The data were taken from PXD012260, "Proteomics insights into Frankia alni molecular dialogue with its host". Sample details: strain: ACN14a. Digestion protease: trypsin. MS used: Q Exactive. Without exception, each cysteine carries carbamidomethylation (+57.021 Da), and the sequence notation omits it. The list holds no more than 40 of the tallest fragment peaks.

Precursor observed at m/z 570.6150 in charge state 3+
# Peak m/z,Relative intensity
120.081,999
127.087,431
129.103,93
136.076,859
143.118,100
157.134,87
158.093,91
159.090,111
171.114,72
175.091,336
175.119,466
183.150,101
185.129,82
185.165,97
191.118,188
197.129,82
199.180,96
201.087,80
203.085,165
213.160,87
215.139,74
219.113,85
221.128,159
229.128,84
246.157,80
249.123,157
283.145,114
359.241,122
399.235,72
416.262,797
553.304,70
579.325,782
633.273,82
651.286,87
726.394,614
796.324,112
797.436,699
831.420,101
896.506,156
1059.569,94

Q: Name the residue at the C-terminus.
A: Arginine (R)

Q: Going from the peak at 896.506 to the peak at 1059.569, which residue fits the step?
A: The peaks are 163.063 apart, matching tyrosine (Y) with residue mass 163.063.

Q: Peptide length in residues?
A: Length: 15 residues.

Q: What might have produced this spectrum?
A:
#1 AMTFAEYVAFYGLAR | firm

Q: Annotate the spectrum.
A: y1 at 175.119, y2 at 246.157, y3 at 359.241, y4 at 416.262, y5 at 579.325, y6 at 726.394, y7 at 797.436, y8 at 896.506, y9 at 1059.569, b2 at 203.085, b6 at 651.286, y1-NH3 at 158.093, y2-NH3 at 229.128, y4-NH3 at 399.235, b6-H2O at 633.273, a2 at 175.091, int VA-CO at 143.118, int LA-CO at 157.134, int VA at 171.114, int LA at 185.129, int FA-CO at 191.118, int AE at 201.087, int FA at 219.113, int TF-CO at 221.128, int TF at 249.123, F immonium at 120.081, Y immonium at 136.076

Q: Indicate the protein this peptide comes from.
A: ATP-dependent helicase (FRAAL3782, Q0RJ87), residues 639 to 653.

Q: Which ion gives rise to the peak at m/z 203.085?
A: m/z 203.085 = b2; the first 2 residues (AM), charge 1+.